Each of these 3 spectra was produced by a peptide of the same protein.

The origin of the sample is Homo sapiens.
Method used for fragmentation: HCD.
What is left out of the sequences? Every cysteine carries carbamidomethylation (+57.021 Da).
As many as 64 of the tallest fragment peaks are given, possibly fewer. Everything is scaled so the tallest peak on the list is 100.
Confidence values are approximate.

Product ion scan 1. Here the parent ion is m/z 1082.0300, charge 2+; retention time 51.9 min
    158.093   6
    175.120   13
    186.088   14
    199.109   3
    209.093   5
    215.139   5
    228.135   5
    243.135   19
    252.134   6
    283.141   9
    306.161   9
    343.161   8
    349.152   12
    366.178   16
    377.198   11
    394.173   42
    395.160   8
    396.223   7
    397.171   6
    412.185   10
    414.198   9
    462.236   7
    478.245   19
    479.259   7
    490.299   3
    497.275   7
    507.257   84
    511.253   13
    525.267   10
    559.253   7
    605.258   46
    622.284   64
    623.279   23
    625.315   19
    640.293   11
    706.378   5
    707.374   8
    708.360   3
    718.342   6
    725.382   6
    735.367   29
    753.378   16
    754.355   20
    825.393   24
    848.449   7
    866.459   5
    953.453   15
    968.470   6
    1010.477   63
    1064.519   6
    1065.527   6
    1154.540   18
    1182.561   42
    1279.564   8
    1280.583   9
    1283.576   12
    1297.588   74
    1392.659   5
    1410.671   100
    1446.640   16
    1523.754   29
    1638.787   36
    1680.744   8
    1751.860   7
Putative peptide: EPANLDILDTAGQAEFTAMR (confident)
Assignments: 158.093 y1-NH3, 175.120 y1, 186.088 int AN, 199.109 a2, 209.093 b2-H2O, 228.135 int NL, 283.141 int PAN, 306.161 y2, 343.161 int NLD, 377.198 y3, 394.173 b4-H2O, 395.160 b4-NH3, 396.223 int PANL, 412.185 b4, 414.198 int ANLD, 478.245 y4, 497.275 a5, 507.257 b5-H2O, 511.253 int PANLD, 525.267 b5, 622.284 b6-H2O, 625.315 y5, 640.293 b6, 725.382 a7, 735.367 b7-H2O, 753.378 b7, 754.355 y6, 825.393 y7, 848.449 b8-H2O, 866.459 b8, 953.453 y8, 1010.477 y9, 1064.519 b10-H2O, 1065.527 b10-H2O M+1, 1182.561 y11, 1279.564 y12-H2O, 1297.588 y12, 1392.659 b14-NH3, 1410.671 y13, 1523.754 y14, 1638.787 y15, 1751.860 y16

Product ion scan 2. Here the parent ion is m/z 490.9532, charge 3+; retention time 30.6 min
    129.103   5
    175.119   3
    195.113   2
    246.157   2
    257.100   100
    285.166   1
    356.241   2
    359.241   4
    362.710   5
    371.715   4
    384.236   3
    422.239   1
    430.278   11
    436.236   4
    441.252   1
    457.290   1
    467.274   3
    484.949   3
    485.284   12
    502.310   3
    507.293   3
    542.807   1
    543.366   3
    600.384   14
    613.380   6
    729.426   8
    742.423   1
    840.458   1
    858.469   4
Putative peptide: RQVTKEEGLALAR (confident)
Assignments: 175.119 y1, 246.157 y2, 285.166 b2, 356.241 a3, 359.241 y3, 362.710 b6-H2O 2+, 371.715 b6 2+, 384.236 b3, 430.278 y4, 436.236 b7 2+, 457.290 a4, 467.274 b4-H2O, 484.949 precursor-H2O 3+, 485.284 b4, 543.366 y5, 600.384 y6, 613.380 b5, 729.426 y7, 742.423 b6, 840.458 y8-H2O, 858.469 y8

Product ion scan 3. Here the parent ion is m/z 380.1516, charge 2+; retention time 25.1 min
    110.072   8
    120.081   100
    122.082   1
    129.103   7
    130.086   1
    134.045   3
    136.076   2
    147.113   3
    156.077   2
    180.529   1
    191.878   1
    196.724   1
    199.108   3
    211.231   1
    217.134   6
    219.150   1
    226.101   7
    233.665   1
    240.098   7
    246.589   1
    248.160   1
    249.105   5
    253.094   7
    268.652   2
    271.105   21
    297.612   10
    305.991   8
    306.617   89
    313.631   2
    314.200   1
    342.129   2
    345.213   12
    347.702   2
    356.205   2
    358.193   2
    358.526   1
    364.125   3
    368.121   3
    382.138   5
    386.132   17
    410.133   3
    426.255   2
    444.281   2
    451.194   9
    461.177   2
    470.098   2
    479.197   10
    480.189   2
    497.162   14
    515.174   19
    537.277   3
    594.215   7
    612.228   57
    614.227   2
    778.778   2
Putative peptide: FPEDHD (confident)
Assignments: 110.072 immonium H, 120.081 immonium F, 134.045 y1, 217.134 a2, 253.094 y2-H2O, 271.105 y2, 297.612 y5-H2O 2+, 306.617 y5 2+, 313.631 b5 2+, 342.129 int PED, 364.125 int EDH-H2O, 368.121 y3-H2O, 382.138 int EDH, 386.132 y3, 497.162 y4-H2O, 515.174 y4, 594.215 y5-H2O, 612.228 y5

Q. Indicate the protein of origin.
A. GTP-binding protein Rit1 (RIT1, Q92963).

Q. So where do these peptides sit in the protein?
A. FPEDHD (46-51), EPANLDILDTAGQAEFTAMR (67-86), RQVTKEEGLALAR (142-154).

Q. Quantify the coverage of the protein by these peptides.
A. They account for 39 of the protein's 219 residues (18%).